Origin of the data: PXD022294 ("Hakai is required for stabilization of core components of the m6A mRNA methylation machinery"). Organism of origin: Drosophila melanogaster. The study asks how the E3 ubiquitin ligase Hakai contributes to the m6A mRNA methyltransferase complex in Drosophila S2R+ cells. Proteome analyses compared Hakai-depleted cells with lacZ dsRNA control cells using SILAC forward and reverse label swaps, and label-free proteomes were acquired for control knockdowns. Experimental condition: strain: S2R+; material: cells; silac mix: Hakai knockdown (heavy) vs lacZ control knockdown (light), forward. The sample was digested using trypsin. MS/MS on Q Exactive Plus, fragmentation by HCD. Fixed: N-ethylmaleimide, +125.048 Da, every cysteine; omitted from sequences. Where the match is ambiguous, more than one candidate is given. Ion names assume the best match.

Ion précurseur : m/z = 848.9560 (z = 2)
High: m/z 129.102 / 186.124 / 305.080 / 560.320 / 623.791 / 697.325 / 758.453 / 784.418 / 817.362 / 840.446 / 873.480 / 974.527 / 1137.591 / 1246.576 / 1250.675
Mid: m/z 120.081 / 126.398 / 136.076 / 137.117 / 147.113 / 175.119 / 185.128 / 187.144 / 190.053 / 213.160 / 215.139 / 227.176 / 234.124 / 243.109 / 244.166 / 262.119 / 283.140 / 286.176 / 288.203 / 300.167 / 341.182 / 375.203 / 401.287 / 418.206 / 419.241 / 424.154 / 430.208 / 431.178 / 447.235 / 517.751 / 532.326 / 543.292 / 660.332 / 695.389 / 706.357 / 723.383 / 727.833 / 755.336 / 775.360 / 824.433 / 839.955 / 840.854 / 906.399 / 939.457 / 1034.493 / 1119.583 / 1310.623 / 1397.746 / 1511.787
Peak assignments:
175.119	y1
288.203	y2
401.287	y3
758.453	y7
873.480	y8
974.527	y9
1137.591	y10
1250.675	y11
1397.746	y12
1511.787	y13
186.124	b2
300.167	b3
447.235	b4
560.320	b5
723.383	b6
824.433	b7
939.457	b8
1119.583	y10-H2O
283.140	b3-NH3
430.208	b4-NH3
543.292	b5-NH3
706.357	b6-NH3
419.241	a4
532.326	a5
695.389	a6
839.955	p-H2O^2
840.446	p-NH3^2
213.160	internal VI
227.176	internal II
234.124	internal NF-CO
262.119	internal NF
375.203	internal NFL
120.081	imm(F)
136.076	imm(Y)
Proposed sequence: GKNFLYTN[Deamidated]GNSVIIR, 0.99
Formula: C76H121N21O23
Monoisotopic mass: 1695.8944 Da
Precursor mass error: +1.8 ppm
Observed mass: 1695.897 Da
Residues the ladder does not order: G1-K2, G9-V12